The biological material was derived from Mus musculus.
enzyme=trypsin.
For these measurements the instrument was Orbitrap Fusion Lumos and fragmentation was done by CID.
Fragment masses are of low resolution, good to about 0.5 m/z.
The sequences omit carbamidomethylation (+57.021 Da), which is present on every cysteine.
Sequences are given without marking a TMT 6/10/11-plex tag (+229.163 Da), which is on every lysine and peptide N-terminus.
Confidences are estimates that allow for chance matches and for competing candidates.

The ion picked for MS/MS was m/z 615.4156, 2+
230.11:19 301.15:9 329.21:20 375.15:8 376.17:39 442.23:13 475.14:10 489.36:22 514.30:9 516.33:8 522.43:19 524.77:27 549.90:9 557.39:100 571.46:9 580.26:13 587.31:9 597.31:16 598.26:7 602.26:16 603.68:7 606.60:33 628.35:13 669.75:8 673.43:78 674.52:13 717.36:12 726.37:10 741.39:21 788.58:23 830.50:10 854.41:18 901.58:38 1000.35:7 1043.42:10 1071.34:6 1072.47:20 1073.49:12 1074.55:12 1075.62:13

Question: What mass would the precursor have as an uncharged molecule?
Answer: From (m/z − 1.00728) × 2 we get 1228.817 Da.

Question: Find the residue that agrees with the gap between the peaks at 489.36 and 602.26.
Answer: For a gap of 112.90, the match is leucine or isoleucine (L/I), with residue mass 113.08.

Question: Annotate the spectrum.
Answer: a1 at 301.15 | b1 at 329.21 | y1 at 376.17 | b2 at 442.23 | y2 at 489.36 | b3 at 557.39 | y3 at 602.26 | prec-18(2+) at 606.60 | b4 at 628.35 | y4 at 673.43 | y4 isotope at 674.52 | b5 at 741.39 | y5 at 788.58 | b6 at 854.41 | y6 at 901.58

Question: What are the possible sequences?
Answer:
* VLDALIK | 99%

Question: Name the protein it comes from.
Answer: Succinate dehydrogenase [ubiquinone] iron-sulfur subunit, mitochondrial (Sdhb, Q9CQA3), residues 74 to 80.

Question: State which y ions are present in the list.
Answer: y1, y2, y3, y4, y5 and y6.

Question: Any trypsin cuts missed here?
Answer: It has none.

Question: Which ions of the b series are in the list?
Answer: b1, b2, b3, b4, b5 and b6.